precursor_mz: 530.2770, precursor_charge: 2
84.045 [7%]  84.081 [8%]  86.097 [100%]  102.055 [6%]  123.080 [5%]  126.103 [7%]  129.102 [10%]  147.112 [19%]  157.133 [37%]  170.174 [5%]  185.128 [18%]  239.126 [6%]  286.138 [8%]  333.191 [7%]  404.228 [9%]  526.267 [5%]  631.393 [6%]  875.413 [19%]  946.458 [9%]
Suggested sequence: LAENDIAWK (99%)
Modifications: none
Error: -0.2 ppm
Explained intensity: 79%
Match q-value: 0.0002
Source protein: Uncharacterized protein (CHLRE_06g283800v5, A0A2K3DPU1)
Measured neutral mass: 1058.539 Da
Order not fixed by the main ion series: E3-I6
Fragment annotation:
immonium E-H2O	84.045
immonium K-NH3	84.081
immonium L/I	86.097
immonium E	102.055
y1-H2O	129.102
y1	147.112
a2	157.133
b2	185.128
y2	333.191
y3	404.228
y8	946.458

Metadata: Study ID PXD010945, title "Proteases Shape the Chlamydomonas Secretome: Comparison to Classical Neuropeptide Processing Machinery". Source organism: Chlamydomonas reinhardtii. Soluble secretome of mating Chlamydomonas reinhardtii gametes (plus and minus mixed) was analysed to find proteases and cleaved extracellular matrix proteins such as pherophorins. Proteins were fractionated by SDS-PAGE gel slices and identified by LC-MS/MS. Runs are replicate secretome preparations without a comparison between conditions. Sample details: material: soluble secretome of mating gametes; extract: SDS-PAGE gel slice, tryptic digest. The peptides come from proteins digested with trypsin. The instrument was Orbitrap Fusion.